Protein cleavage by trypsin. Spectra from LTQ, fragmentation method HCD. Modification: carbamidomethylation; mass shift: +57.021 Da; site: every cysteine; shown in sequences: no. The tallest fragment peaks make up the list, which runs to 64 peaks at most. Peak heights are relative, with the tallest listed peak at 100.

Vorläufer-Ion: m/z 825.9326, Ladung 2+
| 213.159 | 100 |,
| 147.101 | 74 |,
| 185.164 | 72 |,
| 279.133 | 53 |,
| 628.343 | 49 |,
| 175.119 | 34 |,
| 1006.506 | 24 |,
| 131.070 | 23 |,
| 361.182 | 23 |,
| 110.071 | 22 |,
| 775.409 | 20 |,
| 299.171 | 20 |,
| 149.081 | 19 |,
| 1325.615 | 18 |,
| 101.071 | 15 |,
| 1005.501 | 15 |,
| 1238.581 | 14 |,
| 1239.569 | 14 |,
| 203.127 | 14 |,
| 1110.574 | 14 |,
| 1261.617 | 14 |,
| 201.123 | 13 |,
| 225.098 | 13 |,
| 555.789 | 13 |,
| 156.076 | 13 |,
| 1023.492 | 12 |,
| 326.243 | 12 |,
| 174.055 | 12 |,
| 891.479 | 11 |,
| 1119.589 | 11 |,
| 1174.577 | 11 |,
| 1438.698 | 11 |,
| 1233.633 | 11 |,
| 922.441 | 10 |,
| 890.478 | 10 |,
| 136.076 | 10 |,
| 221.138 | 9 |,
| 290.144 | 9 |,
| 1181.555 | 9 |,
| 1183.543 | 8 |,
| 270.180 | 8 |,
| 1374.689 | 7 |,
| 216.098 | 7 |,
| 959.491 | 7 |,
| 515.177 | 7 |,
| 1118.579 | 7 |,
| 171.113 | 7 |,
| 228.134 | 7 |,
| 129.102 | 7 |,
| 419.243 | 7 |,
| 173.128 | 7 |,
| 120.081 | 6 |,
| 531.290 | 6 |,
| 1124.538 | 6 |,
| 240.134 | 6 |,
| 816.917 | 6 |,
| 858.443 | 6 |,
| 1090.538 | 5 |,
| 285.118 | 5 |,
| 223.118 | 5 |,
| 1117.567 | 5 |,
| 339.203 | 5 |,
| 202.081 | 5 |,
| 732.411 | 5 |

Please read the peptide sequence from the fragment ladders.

Since the precursor at m/z 825.9326 has charge 2+, its neutral mass is 1649.851 Da.

The y-ion series, read from the C-terminus, with a start of 19.018 (water plus a proton):
y1 175.119: +156.101 = R
y2 290.144: +115.025 = D
y3 361.182: +71.038 = A
y5 531.290: +170.108 = a gap that may be A + V, or G + L/I (this step gives no order)
y6 628.343: +97.053 = P
y7 775.409: +147.066 = F
y8 922.441: +147.032 = M(+15.99)
y9 1023.492: +101.051 = T
y10 1124.538: +101.046 = T
y11 1181.555: +57.017 = G
y12 1238.581: +57.026 = G
y13 1325.615: +87.034 = S
y14 1438.698: +113.083 = L/I
From the last y ion to the intact peptide (MH+): 212.16 = a gap that may be L/I + V (this step gives no order)

b ladder, starting at 1.007 for a proton, read from the N-terminus:
b2 213.159: +212.152 = a gap that may be L/I + V (this step gives no order)
b3 326.243: +113.084 = L/I

Result: [212.152]LSGGTTM[Oxidation]FP[170.108]ADR, incomplete where a mass is shown. L stands for leucine or isoleucine, which have the same mass.

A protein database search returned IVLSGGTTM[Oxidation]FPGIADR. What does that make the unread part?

212.152 Da is IV, whose residues add up to 212.152.
170.108 Da is GI, whose residues add up to 170.106.
Peptide mass: 1649.845 Da (calculated).

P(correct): 99%
Ion assignments: Imm-F = 120.081, int GI = 171.113, int LS-CO = 173.128, y1+ = 175.119, a2+ = 185.164, int LS = 201.123, int SGG = 202.081, b2+ = 213.159, int GGT = 216.098, y2+ = 290.144, b3+ = 326.243, int PGIA = 339.203, y3+ = 361.182, y5+ = 531.290, y6+ = 628.343, y7+ = 775.409, precursor-H2O++ = 816.917, b9-H2O+ = 858.443, y8+ = 922.441, y9-CH4SO+ = 959.491, b10-H2O+ = 1005.501, y9+ = 1023.492, y11-CH4SO+ = 1117.567, y11-CH4SO+ isotope = 1118.579, y10+ = 1124.538, y12-CH4SO+ = 1174.577, y11+ = 1181.555, y12+ = 1238.581, y13-CH4SO+ = 1261.617, y13+ = 1325.615, y14+ = 1438.698